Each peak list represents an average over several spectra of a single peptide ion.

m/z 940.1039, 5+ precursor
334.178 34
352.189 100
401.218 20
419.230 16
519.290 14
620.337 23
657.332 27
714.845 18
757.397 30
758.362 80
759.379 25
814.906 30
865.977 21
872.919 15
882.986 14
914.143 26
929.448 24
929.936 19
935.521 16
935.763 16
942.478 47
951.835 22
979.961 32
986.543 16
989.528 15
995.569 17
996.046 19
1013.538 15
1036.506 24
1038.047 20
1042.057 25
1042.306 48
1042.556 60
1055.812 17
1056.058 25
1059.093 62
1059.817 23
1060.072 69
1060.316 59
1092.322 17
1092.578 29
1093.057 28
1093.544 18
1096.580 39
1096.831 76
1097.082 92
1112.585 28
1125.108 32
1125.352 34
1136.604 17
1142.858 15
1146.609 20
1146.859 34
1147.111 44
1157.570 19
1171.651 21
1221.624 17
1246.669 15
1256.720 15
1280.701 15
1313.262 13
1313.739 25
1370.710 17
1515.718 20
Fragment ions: 401.22: y4-NH3, 419.23: internal-SIFA, 519.29: y5, 620.34: y6, 657.33: y13^2+, 714.85: y14^2+, 757.40: y7, 758.36: y15^2+, 814.91: y16^2+, 865.98: b18^2+, 914.14: y26^3+, 929.45: y18^2+, 929.94: y18^2+ isotope, 942.48: y9, 951.84: y27^3+, 979.96: y19^2+, 989.53: y28^3+, 1036.51: y20^2+, 1093.06: y21^2+, 1093.54: y21^2+ isotope, 1112.59: y11, 1157.57: y22^2+, 1221.62: y23^2+, 1256.72: b25^2+, 1313.26: b26^2+, 1370.71: y26^2+, 1515.72: y15
Peptide matches:
1. ISIFAGQSGVGKSSLLNALLGLQKEILTNDISDNSGLGQHTTTAAR, probability 0.90
Molecular formula: C202H339N59O69
From protein: Small ribosomal subunit biogenesis GTPase RsgA (rsgA, P39286)
Protein's organism: Escherichia coli
Order taken from the database: I1-A18, G21-Q23, N29-D30, N34-S35, G36-L37, G38-Q39, T42-R46

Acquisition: The origin of the sample is Escherichia coli. The method of fragmentation was HCD.